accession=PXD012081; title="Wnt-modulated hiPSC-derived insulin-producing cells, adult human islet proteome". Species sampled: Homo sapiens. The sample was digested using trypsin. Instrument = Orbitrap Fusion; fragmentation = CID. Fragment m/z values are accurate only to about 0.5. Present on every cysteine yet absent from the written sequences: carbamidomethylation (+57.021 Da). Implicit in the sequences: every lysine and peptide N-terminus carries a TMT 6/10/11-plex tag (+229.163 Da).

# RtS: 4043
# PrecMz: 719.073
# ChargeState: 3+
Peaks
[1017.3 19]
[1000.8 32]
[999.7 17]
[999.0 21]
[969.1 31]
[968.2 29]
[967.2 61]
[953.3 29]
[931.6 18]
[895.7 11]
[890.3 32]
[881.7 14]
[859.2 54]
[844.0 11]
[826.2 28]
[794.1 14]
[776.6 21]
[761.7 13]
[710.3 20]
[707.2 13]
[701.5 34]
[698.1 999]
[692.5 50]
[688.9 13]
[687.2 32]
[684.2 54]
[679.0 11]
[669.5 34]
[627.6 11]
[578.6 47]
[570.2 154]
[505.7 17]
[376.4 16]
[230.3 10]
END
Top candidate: M(ox)QVANIDKFEEK
Posterior probability: 0.99
Elemental formula: C87[13C]12H162N19[15N]3O28S | Calculated mass: 2154.1963 Da | Matched intensity: 15% | From protein: Mitochondrial inner membrane m-AAA protease component paraplegin (SPG7, Q9UQ90) | Measured neutral mass: 2154.197 Da | Stretches of unproven order: Q2-V3, A4-N5, I6-D7, K8-K12
Annotation:
570.2 → y5 2+
684.2 → y7 2+
890.3 → y11 2+
1000.8 → b7-NH3
776.6 → y9 2+